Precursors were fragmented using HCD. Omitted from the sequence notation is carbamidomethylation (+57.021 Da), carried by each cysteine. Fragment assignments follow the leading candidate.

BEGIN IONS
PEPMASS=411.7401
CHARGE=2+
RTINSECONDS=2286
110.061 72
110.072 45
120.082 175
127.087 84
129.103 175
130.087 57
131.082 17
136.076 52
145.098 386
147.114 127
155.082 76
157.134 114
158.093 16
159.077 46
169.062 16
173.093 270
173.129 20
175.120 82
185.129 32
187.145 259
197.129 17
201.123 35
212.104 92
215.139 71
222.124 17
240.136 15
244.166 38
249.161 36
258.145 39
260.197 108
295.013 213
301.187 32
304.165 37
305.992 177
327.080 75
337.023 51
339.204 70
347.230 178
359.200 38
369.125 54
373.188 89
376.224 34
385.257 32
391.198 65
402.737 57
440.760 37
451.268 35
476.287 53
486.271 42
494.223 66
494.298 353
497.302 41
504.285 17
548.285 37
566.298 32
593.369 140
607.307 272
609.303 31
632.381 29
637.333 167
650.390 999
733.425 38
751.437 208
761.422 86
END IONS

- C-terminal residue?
  It is lysine (K).

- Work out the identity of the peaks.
  147.114: y1 | 260.197: y2 | 347.230: y3 | 494.298: y4 | 593.369: y5 | 650.390: y6 | 751.437: y7 | 376.224: y7²⁺ | 173.093: b2 | 129.103: y1-H2O | 130.087: y1-NH3 | 476.287: y4-H2O | 632.381: y6-H2O | 733.425: y7-H2O | 155.082: b2-H2O | 212.104: b3-H2O | 145.098: a2 | 402.737: prec-H2O²⁺ | 131.082: int. TG-CO | 159.077: int. TG | 173.129: int. SL-CO | 201.123: int. SL | 240.136: int. TGV-H2O | 258.145: int. TGV | 304.165: int. GVF | 391.198: int. GVFS | 120.082: Imm-F

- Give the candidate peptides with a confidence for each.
  #1 ATGVFSLK, probability 0.99

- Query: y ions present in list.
  y1, y2, y3, y4, y5, y6 and y7.

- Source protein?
  Forkhead box protein P3 (FOXP3, Q9BZS1), residues 137 to 144.

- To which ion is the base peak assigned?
  Peak at m/z 650.390, assigned y6: the last 6 residues (GVFSLK), charge 1+.